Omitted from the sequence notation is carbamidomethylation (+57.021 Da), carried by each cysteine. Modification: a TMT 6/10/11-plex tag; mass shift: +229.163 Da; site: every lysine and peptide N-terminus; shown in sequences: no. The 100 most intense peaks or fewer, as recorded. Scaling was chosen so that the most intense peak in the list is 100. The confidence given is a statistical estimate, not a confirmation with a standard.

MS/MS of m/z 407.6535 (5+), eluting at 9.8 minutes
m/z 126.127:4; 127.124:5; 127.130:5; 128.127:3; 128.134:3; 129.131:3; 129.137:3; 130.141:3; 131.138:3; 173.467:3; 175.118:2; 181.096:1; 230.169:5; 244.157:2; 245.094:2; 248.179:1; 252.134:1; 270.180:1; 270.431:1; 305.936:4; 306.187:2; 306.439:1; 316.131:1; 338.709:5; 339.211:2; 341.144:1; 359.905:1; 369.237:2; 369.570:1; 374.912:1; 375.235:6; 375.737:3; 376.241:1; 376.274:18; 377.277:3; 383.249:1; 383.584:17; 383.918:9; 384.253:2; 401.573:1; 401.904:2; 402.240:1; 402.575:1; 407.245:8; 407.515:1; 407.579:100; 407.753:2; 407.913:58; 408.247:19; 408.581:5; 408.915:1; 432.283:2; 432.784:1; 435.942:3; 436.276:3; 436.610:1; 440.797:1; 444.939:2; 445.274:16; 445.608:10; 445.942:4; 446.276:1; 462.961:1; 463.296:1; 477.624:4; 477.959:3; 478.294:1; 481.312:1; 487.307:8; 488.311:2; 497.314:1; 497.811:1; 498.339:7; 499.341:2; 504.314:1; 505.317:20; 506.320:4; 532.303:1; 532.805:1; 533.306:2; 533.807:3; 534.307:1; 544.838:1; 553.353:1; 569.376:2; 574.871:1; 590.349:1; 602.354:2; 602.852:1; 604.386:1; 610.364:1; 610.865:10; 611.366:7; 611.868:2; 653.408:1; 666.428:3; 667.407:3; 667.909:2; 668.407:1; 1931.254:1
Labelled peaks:
126.127	reporter ion
127.124	reporter ion
127.130	reporter ion
128.127	reporter ion
128.134	reporter ion
129.131	reporter ion
129.137	reporter ion
130.141	reporter ion
131.138	reporter ion
230.169	tag ion
244.157	y2-H2O++
341.144	int(PQD)
369.237	b5+++
369.570	b5+++ 13C
376.274	y1
377.277	y1 13C
432.283	b3-NH3++
432.784	b3-NH3++ 13C
440.797	b3++
445.274	b7+++
445.608	b7+++ 13C
445.942	b7+++ 13C2
446.276	b7+++ 13C3
477.624	b8+++
477.959	b8+++ 13C
478.294	b8+++ 13C2
487.307	y2-H2O
488.311	y2-H2O 13C
505.317	y2
506.320	y2 13C
544.838	b5-NH3++
553.353	b5++
602.354	b6-NH3++
602.852	b6-NH3++ 13C
604.386	y3
610.865	b6++
611.366	b6++ 13C
611.868	b6++ 13C2
667.407	b7++
667.909	b7++ 13C
668.407	b7++ 13C2
Shortlist:
#1 KHRPQDLPVEK, probability 0.99
Molecular formula: C83[13C]12H159N22[15N]3O23
Calculated mass: 2033.2354 Da
Mass error: -2.1 ppm
Backbone bonds with an ion: 7 of 10
Species: Chaetomium thermophilum

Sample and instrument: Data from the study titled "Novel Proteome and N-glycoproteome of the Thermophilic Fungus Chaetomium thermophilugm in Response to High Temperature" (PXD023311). Species: Thermochaetoides thermophila. Recorded for this sample: strain: CGMCC 3.17990; material: mycelium; medium: CCM medium; time: 3 days growth; temperature: 30, 50 and 55 °C mixed in one TMT set; fraction: 12. The sample was digested using trypsin. Spectra were recorded on Q Exactive Plus using HCD fragmentation.